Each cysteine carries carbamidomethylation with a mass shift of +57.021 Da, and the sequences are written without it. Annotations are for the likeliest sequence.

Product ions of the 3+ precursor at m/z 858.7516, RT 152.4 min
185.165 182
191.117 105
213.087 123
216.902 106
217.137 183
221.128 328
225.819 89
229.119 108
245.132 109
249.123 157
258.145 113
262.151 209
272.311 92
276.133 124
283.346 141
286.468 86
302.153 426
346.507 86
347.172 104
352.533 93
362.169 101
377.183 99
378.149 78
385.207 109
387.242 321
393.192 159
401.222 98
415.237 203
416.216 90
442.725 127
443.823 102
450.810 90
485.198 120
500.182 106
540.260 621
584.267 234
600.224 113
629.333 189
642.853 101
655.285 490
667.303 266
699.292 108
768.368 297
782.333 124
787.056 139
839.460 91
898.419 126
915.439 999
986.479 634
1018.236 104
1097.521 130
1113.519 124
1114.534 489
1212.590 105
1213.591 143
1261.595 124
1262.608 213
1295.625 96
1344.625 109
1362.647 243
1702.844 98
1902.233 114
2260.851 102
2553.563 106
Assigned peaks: 262.151 y2 +SR, 393.192 y3 +M, 540.260 y4 +F, 655.285 y5 +D, 768.368 y6 +I, 915.439 y7 +F, 986.479 y8 +A, 1114.534 y9 +Q, 1261.595 y10 +F, 1362.647 y11 +T, 245.132 b2 +IM, 302.153 b3 +G, 415.237 b4 +I, 629.333 b6 +VD, 1113.519 b12, 1212.590 b13 +V, 1097.521 y9-NH3, 1344.625 y11-H2O, 1295.625 b14-H2O, 217.137 a2, 387.242 a4, 213.087 internal DP, 221.128 internal TF-CO, 229.119 internal ID, 249.123 internal TF, 276.133 internal FQ, 347.172 internal FQA, 377.183 internal TFQ, 385.207 internal GIVD, 401.222 internal MGIV, 485.198 internal PN[Deamidated]GSGA, 1213.591 b13 M+1
Possible sequences: {"IMGIVDPN[Deamidated]GSGAVTFQAFIDFMSR": "very likely"}
Mods: deamidation on N8 | Calculated mass: 2573.2294 Da | Precursor error: +1.4 ppm | Matched intensity: 67% | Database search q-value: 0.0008

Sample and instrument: The sample comes from Dicentrarchus labrax. Sample conditions: material: liver; time: 85 days of feeding. Cleavage enzyme: trypsin. Instrument for these spectra: Q Exactive.